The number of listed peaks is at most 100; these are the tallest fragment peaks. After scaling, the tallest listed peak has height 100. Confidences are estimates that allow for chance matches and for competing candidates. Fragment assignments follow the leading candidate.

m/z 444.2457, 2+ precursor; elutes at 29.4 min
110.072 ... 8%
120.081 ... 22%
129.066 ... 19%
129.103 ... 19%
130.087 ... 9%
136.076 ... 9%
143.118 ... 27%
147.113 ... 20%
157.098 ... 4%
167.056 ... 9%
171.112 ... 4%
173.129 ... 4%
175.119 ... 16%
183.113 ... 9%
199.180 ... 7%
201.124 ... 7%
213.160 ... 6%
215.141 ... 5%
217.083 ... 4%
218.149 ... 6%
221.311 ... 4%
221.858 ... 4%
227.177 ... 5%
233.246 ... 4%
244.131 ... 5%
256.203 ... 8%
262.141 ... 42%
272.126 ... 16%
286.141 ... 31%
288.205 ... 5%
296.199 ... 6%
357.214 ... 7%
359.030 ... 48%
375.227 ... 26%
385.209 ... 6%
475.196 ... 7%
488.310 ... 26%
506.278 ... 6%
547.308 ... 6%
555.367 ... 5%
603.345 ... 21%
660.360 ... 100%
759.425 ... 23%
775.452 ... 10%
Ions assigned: 660.36 y6, 262.14 y2, 286.14 GDL internal, 143.12 AV-CO internal, 375.23 y3, 488.31 y4, 759.43 y7, 603.35 y5, 147.11 y1, 129.07 b2, 129.10 y1-H2O, 272.13 VGD internal, 130.09 y1-NH3, 357.21 y3-H2O, 199.18 LL-CO internal, 385.21 VGDL internal, 227.18 LL internal, 244.13 y2-H2O, 171.11 AV internal, 157.10 VG internal
Potential peptides:
1. GAVGDLLDK	confident
Chemical formula: C38H66N10O14
Monoisotopic mass: 886.4760 Da
Matched intensity: 66%
Backbone bonds with an ion: 7 of 8
Protein: Protein Pixie (pix, Q9VSS1)
Protein positions: 190-198

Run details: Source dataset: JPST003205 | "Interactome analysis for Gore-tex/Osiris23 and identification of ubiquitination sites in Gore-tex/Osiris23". The sample comes from Drosophila melanogaster. Sample conditions: strain: Schneider 2 (S2) cells; material: cultured cells; medium: Sf-900II serum-free medium. The digest was prepared with trypsin.